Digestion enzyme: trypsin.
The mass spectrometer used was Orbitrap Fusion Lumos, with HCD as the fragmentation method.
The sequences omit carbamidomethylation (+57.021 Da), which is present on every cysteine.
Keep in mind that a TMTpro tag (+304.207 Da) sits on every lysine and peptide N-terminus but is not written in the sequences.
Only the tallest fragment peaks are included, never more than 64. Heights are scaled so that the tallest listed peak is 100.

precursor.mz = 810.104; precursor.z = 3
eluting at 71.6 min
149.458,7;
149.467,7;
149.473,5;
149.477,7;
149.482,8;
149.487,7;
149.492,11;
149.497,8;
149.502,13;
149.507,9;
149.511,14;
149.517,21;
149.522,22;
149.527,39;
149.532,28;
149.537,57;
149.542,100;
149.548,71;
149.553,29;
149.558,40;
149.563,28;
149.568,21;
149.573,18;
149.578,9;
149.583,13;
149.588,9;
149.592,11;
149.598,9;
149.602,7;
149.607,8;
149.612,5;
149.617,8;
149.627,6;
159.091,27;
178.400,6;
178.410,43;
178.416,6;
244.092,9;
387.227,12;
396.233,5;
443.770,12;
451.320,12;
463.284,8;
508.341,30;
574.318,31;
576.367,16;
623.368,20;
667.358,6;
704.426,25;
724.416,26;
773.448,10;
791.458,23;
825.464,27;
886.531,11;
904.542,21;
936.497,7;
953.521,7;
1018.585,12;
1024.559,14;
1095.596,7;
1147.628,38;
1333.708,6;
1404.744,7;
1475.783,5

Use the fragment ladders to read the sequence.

Precursor (3+) at m/z 810.104: neutral mass 2427.290 Da.

The y ions, taken from the C-terminus, build up from water plus a proton (19.018):
y1 451.320: +432.302 = K(+304.21)
y2 508.341: +57.021 = G
y3 623.368: +115.027 = D
y4 724.416: +101.048 = T
y5 825.464: +101.048 = T
y6 953.521: +128.057 = Q
y7 1024.559: +71.038 = A
y8 1095.596: +71.037 = A
What remains between the final y ion and the whole peptide (MH+)? 1332.70 = a gap, left open

Reading the b ions from the N-terminus, with a proton (1.007) as the start:
b2 463.284: +462.277 = a mass that would fit A + S, or G + T, after taking off the terminal +304.21
b3 576.367: +113.083 = L/I
b4 704.426: +128.059 = Q
b5 791.458: +87.032 = S
b6 904.542: +113.084 = L/I
b7 1018.585: +114.043 = N
b8 1147.628: +129.043 = E
b9 1333.708: +186.080 = W
b10 1404.744: +71.036 = A
b11 1475.783: +71.039 = A

Reading, N- to C-terminus: [gap 462.277]LQSLNEWAAQTTDGK (unresolved stretches are given as masses). L stands for leucine or isoleucine, which have the same mass.

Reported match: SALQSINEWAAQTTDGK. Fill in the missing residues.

462.277 Da is [TMTpro]-SA, whose residues add up to 462.276.
Total: 2427.289 Da calculated, 2427.290 Da from the precursor.

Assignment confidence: confident, 99%
Fragment assignments: y1 = 451.320, y2 = 508.341, y3 = 623.368, y4 = 724.416, y5 = 825.464, y6 = 953.521, y7 = 1024.559, y8 = 1095.596, b2 = 463.284, b3 = 576.367, b4 = 704.426, b5 = 791.458, b6 = 904.542, b7 = 1018.585, b8 = 1147.628, b9 = 1333.708, b10 = 1404.744, b11 = 1475.783, y6-NH3 = 936.497, b5-H2O = 773.448, b6-H2O = 886.531, Imm-W = 159.091